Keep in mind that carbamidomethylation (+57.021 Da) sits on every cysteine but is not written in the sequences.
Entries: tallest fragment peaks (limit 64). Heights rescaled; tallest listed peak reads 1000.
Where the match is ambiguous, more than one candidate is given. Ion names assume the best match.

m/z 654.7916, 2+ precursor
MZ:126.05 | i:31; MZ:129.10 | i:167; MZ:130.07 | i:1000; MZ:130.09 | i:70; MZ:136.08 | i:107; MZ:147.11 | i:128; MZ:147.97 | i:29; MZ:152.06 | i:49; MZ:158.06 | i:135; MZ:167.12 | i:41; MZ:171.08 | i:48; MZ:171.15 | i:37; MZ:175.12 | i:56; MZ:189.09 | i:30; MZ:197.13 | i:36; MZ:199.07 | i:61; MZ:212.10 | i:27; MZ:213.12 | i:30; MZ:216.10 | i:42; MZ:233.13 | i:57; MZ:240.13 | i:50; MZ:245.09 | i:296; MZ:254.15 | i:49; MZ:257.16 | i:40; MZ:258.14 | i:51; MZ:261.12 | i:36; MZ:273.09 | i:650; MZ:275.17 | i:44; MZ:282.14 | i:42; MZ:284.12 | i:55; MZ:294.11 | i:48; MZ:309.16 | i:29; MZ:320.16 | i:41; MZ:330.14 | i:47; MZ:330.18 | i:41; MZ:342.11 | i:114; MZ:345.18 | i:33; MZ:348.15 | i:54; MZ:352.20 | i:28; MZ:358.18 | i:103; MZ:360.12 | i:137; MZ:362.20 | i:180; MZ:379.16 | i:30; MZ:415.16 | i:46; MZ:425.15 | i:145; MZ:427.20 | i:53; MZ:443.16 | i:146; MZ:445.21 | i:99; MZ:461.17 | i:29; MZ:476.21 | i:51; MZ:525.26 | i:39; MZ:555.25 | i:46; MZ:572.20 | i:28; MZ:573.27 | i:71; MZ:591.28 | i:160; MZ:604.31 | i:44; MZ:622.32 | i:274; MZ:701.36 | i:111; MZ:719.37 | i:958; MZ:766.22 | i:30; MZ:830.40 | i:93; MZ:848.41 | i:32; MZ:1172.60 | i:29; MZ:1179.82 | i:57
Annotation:
- y1+ +K, 147.11
- y2+ +Q, 275.17
- y3+ +S, 362.20
- y4+ +Y, 525.26
- y5+ +P, 622.32
- y6+ +P, 719.37
- y7+ +E, 848.41
- b1+ +[Delta:H(2)C(2)]-M, 158.06
- b2+ +D, 273.09
- b3+ +S, 360.12
- b4+ +T, 461.17
- y1-H2O+, 129.10
- y1-NH3+, 130.09
- y2-H2O+, 257.16
- y2-NH3+, 258.14
- y3-NH3+, 345.18
- y5-H2O+, 604.31
- y6-H2O+, 701.36
- y7-H2O+, 830.40
- b3-H2O+, 342.11
- b4-H2O+, 443.16
- b5-H2O+, 572.20
- a1+, 130.07
- a2+, 245.09
- int(ST-H2O), 171.08
- int(ST), 189.09
- int(SQ), 216.10
- int(PY-CO), 233.13
- int(PY), 261.12
- int(PYS-H2O), 330.14
- int(PYS), 348.15
- int(PPY), 358.18
- int(YSQ), 379.16
- int(PPYS), 445.21
- int(PYSQ), 476.21
- int(PPYSQ), 573.27
- immonium Y, 136.08
Call: [Delta:H(2)C(2)]-MDSTEPPYSQK
Match confidence: probable
Calculated mass: 1307.5704 Da | Mass error: -1.3 ppm | Share of listed intensity explained: 81% | Bond coverage: 10 of 10 | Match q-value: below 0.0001 | Neutral mass: 1307.569 Da | Residues whose order the peaks leave open: none

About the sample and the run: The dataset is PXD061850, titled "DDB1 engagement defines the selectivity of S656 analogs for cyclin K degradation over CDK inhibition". Sample source (organism): Homo sapiens. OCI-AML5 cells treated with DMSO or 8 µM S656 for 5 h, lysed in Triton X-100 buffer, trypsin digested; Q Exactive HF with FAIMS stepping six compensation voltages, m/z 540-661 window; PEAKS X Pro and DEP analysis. Conditions of this sample: strain: OCI-AML5; material: cells. Proteins were cut into peptides with trypsin. Instrument: Q Exactive HF (fragmentation by HCD).